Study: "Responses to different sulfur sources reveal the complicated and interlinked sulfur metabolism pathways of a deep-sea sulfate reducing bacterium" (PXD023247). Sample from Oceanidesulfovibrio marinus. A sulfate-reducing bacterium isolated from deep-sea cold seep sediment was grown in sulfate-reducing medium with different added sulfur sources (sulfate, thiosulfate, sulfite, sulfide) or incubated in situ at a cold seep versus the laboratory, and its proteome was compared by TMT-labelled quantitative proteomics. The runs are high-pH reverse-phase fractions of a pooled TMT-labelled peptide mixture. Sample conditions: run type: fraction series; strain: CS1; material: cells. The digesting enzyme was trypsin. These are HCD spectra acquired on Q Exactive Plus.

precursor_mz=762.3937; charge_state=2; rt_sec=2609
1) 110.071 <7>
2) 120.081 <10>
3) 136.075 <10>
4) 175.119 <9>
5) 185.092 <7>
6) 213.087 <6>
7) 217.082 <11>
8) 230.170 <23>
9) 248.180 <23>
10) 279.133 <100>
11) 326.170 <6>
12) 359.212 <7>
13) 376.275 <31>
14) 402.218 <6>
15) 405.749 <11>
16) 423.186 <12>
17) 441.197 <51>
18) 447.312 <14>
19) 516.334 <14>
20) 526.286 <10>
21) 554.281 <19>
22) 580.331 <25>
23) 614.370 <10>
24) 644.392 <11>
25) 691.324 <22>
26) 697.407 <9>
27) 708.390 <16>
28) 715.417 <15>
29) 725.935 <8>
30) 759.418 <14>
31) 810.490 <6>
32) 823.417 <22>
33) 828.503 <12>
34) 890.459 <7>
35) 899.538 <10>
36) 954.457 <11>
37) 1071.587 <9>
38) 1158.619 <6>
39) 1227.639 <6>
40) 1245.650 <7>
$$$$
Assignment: (+229.16)-GDVLTIAGDSSPY (high, 99%)
Modifications: a TMT 6/10/11-plex tag on the N-terminus | Calculated mass: 1522.7718 Da | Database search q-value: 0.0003 | Measured neutral mass: 1522.773 Da | Cleavage: one end was not made by the enzyme | Residues whose order the peaks leave open: G1-D2, V3-L4, G8-D9, P12-Y13
Marked peaks: 136.075: Imm-Y, 230.170: tag ion, 279.133: y2+, 402.218: b2+, 614.370: b4+, 697.407: b5-H2O+, 715.417: b5+, 810.490: b6-H2O+, 828.503: b6+, 899.538: b7+, 1071.587: b9+, 1158.619: b10+, 1227.639: b11-H2O+, 1245.650: b11+